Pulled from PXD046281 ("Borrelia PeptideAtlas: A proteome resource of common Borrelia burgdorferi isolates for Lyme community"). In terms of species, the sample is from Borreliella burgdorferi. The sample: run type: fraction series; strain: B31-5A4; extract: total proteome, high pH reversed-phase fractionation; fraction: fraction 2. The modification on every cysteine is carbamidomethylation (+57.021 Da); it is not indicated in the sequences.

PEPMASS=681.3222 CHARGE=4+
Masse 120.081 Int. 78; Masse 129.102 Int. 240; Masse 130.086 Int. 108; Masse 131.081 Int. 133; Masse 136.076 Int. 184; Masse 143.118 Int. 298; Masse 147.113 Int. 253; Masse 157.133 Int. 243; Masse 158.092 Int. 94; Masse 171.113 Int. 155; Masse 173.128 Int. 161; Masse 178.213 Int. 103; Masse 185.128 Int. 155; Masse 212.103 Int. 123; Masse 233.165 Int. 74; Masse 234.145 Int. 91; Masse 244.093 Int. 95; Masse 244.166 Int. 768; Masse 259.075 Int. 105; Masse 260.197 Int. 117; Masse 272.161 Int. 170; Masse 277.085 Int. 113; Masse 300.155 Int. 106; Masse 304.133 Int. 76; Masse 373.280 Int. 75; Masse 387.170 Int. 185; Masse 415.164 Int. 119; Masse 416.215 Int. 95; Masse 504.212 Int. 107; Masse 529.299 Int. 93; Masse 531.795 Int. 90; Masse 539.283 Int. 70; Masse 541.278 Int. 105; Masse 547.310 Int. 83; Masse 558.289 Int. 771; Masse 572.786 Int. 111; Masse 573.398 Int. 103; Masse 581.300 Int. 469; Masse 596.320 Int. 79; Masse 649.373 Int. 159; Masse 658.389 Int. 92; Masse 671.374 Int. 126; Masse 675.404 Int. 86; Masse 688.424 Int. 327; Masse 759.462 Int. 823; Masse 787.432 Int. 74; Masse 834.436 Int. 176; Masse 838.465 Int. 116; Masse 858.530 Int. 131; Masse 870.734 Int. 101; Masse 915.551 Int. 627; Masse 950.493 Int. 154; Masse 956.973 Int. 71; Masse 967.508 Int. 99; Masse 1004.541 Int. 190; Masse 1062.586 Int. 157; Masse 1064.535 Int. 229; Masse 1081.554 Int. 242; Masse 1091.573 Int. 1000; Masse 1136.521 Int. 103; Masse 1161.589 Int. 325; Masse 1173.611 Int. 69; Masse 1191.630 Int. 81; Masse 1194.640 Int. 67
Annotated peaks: none made
What it could be: unidentified
Observed mass: 2721.260 Da